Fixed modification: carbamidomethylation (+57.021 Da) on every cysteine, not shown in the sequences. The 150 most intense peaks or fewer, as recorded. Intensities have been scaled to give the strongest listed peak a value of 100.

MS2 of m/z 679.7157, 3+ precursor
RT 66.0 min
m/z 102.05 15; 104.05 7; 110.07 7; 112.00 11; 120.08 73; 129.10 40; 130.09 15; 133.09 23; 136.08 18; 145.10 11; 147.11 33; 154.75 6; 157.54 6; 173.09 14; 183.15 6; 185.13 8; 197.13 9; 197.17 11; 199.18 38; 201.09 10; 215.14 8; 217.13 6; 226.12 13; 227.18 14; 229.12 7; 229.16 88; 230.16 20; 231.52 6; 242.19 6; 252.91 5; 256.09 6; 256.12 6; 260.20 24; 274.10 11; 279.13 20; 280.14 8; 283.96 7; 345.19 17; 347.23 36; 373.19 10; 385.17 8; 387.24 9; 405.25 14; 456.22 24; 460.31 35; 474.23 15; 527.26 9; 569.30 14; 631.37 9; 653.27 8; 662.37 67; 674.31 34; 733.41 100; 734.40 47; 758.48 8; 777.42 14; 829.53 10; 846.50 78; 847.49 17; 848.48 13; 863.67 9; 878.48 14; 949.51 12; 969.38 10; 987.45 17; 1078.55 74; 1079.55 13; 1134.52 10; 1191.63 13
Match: KYLPAGFTAEIIASDLSLK (99%)
Mods: none | Chemical formula: C95H153N21O28 | Theoretical neutral mass: 2036.1194 Da | Bonds covered: 12 of 18 | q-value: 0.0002 | Source protein: protein-glutamate O-methyltransferase (cheR, S6A8K1) | Protein positions: 129-147 | Neutral mass: 2036.125 Da | Order not shown by the fragments: K1-L3, P4-F7, S14-D15
What each peak is: 102.05 imm(E), 120.08 imm(F), 129.10 y1-H2O, 130.09 y1-NH3, 136.08 imm(Y), 145.10 TA-CO internal, 147.11 y1, 173.09 TA internal, 185.13 IA internal, 199.18 II-CO internal, 201.09 AE internal, 226.12 PAG internal, 227.18 II internal, 229.12 DL internal, 242.19 y2-H2O, 256.09 ASD-H2O internal, 260.20 y2, 274.10 ASD internal, 347.23 y3, 373.19 PAGF internal, 387.24 b3-H2O, 405.25 b3, 460.31 y4, 474.23 PAGFT internal, 662.37 y6, 733.41 y7, 777.42 b7, 846.50 y8, 878.48 b8, 949.51 b9, 1078.55 b10, 1079.55 b10 M+1, 1191.63 b11

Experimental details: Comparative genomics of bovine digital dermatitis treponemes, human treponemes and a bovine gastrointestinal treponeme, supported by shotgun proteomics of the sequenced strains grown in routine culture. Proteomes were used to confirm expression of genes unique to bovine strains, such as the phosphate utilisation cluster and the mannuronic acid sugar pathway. Conditions of this sample: organism: Treponema pedis; material: cell pellet. The digestion used trypsin. The mass spectrometer used for acquisition was Q Exactive.